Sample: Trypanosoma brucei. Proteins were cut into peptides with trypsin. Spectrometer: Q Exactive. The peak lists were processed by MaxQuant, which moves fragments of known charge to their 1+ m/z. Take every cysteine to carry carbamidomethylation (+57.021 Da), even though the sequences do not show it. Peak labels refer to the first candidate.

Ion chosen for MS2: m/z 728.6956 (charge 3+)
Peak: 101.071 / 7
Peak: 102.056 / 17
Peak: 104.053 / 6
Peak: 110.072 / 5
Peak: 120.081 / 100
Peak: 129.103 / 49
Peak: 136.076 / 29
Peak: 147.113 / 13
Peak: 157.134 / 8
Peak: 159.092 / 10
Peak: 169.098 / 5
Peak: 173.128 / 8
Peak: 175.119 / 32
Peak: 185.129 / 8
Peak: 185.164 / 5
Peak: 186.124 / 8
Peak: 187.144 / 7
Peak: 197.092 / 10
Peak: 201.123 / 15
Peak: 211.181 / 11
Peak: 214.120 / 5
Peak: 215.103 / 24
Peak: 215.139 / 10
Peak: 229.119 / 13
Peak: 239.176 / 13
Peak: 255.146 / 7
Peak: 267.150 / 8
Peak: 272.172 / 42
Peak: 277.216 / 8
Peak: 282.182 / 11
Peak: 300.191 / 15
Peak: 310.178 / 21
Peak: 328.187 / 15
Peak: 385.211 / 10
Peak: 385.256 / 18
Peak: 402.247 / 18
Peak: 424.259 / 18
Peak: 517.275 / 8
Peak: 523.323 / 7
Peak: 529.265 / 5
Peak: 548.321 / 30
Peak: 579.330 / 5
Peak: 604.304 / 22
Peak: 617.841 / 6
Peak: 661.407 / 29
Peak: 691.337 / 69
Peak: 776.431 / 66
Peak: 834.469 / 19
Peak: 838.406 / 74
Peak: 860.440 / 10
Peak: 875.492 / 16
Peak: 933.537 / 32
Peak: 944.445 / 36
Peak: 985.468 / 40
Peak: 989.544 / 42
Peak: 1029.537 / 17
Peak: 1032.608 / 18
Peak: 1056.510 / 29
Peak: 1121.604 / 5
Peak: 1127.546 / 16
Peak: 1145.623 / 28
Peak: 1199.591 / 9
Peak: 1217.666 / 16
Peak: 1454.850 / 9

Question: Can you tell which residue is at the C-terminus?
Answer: Arginine, symbol R.

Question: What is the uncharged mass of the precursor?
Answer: The neutral mass is 2183.065 Da, from (m/z − 1.00728) × 3.

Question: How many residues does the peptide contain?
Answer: Peptide length = 19 residues.

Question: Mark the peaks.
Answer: y(1) +R 175.119, y(3) +LN 402.247, y(4) +D 517.275, y(5) +S 604.304, y(6) +S 691.337, y(7) +F 838.406, y(8) +F 985.468, y(9) +A 1056.510, y(10) +A 1127.546, b(8) 944.445, b(9)++ +L 529.265, b(11) +AA 1199.591, int ELAA 385.211, E immonium 102.056, M immonium 104.053, F immonium 120.081

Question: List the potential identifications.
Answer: MEKPTVEELAAFFSSDLNR (99%)

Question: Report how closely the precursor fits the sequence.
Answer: The computed m/z is 728.6929; the error is therefore +3.7 ppm.